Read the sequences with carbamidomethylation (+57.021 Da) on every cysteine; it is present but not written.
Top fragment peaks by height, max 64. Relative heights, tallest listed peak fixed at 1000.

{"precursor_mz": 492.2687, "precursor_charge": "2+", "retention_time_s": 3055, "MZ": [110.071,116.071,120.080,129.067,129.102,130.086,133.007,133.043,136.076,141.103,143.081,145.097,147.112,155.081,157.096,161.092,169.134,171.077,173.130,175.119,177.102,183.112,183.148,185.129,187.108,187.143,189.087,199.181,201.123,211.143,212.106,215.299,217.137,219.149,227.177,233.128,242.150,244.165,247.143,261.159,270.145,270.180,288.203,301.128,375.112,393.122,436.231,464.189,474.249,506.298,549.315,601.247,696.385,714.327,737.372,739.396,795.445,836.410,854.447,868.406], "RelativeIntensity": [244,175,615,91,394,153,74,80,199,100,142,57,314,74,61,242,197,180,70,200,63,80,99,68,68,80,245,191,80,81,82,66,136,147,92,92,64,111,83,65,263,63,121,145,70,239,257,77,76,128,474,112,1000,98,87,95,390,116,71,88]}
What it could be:
1. STVFLFNR (very high)
PTMs: none | Elemental formula: C46H70N12O12 | Monoisotopic mass: 982.5236 Da | Intensity explained: 46% | Neutral mass: 982.523 Da | Order not shown by the fragments: S1-T2, F6-N7
Assignments: immonium F at 120.080, a2 at 161.092, b2-H2O at 171.077, internal-TV-CO at 173.130, y1 at 175.119, internal-TV-H2O at 183.112, b2 at 189.087, internal-TV at 201.123, internal-VF-CO at 219.149, internal-VF at 247.143, internal-FL at 261.159, b3-H2O at 270.145, y3 at 436.231, y4 at 549.315, y5 at 696.385, y6 at 795.445

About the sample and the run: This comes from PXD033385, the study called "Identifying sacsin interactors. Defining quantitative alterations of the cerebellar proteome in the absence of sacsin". The study's record names Homo sapiens and Mus musculus. Experimental condition: strain: C57BL/6; material: cerebellum; genotype: wild type; extract: whole tissue lysate (8 M urea); method: Orbitrap Exploris 480. Proteolytic enzyme: trypsin. Tandem mass spectra were obtained by HCD.